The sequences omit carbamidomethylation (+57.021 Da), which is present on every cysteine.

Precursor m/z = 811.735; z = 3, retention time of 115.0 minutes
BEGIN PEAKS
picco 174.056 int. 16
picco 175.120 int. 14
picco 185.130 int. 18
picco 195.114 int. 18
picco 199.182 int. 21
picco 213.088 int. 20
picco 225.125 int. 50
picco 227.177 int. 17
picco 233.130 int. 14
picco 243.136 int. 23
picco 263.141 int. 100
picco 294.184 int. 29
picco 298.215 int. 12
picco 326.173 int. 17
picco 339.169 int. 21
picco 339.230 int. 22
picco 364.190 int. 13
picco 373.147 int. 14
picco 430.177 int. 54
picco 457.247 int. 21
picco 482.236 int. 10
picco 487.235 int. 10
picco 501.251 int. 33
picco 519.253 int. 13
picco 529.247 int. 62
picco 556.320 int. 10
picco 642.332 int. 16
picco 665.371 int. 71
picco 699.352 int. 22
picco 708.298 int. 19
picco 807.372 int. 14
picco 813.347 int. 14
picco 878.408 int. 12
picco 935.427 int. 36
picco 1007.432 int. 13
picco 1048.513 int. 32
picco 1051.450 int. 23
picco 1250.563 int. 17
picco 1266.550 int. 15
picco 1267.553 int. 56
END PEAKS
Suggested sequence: no reliable match
Observed mass: 2432.183 Da

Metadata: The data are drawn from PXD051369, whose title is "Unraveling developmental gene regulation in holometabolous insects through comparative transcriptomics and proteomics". Sample species: Bombyx mori. Sample details: material: whole animal; time: egg, freshly laid (white); stage: egg. Enzymatic digestion was performed using trypsin. Measured on Orbitrap Exploris 480 (HCD).